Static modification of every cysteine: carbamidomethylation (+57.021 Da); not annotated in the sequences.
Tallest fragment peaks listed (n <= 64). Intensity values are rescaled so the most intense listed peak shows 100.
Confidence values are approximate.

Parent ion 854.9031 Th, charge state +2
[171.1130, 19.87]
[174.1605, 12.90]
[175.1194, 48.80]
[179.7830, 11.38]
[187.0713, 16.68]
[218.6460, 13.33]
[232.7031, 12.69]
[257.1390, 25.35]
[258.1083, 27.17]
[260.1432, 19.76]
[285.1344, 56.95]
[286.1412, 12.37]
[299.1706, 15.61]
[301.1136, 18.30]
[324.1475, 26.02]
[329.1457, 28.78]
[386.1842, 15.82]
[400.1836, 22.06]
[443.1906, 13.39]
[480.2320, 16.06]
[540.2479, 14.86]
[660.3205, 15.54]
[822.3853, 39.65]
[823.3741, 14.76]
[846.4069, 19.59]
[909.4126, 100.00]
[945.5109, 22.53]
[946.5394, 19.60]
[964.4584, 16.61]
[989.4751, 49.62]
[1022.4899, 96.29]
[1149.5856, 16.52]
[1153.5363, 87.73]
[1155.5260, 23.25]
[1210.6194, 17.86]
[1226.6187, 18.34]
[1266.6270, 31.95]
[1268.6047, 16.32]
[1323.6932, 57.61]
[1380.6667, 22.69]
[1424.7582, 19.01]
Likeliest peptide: AGEANLMISGGVESMSR (99%)
Mods: none; Elemental formula: C68H117N21O26S2; Theoretical neutral mass: 1707.7920 Da; Error: -0.2 ppm; Explained intensity: 50%; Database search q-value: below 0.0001; From protein: Beta-ketoadipyl-CoA thiolase (Rmet_3669, Q1LH35); Species: Cupriavidus metallidurans; Neutral mass: 1707.792 Da; Order taken from the database: A1-E3, G10-E13, S14-S16
Matched peaks:
[171.1130, 19.87] [?]
[174.1605, 12.90] [?]
[175.1194, 48.80] [y1]
[179.7830, 11.38] [?]
[187.0713, 16.68] [int GE]
[218.6460, 13.33] [?]
[232.7031, 12.69] [?]
[257.1390, 25.35] [?]
[258.1083, 27.17] [b3]
[260.1432, 19.76] [?]
[285.1344, 56.95] [?]
[286.1412, 12.37] [int GVE]
[299.1706, 15.61] [int ANL]
[301.1136, 18.30] [?]
[324.1475, 26.02] [?]
[329.1457, 28.78] [b4]
[386.1842, 15.82] [?]
[400.1836, 22.06] [?]
[443.1906, 13.39] [b5]
[480.2320, 16.06] [y4]
[540.2479, 14.86] [?]
[660.3205, 15.54] [?]
[822.3853, 39.65] [y8]
[823.3741, 14.76] [?]
[846.4069, 19.59] [prec-NH3++]
[909.4126, 100.00] [y9]
[945.5109, 22.53] [?]
[946.5394, 19.60] [?]
[964.4584, 16.61] [?]
[989.4751, 49.62] [?]
[1022.4899, 96.29] [y10]
[1149.5856, 16.52] [?]
[1153.5363, 87.73] [y11]
[1155.5260, 23.25] [?]
[1210.6194, 17.86] [?]
[1226.6187, 18.34] [?]
[1266.6270, 31.95] [y12]
[1268.6047, 16.32] [?]
[1323.6932, 57.61] [?]
[1380.6667, 22.69] [y13]
[1424.7582, 19.01] [?]

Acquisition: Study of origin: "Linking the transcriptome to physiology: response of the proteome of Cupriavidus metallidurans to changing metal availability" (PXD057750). Taxonomy: Cupriavidus metallidurans CH34. Recorded for this sample: medium: Tris-buffered mineral salt medium with sodium gluconate. Enzyme: trypsin. Acquisition details: instrument Orbitrap Exploris 480, fragmentation HCD.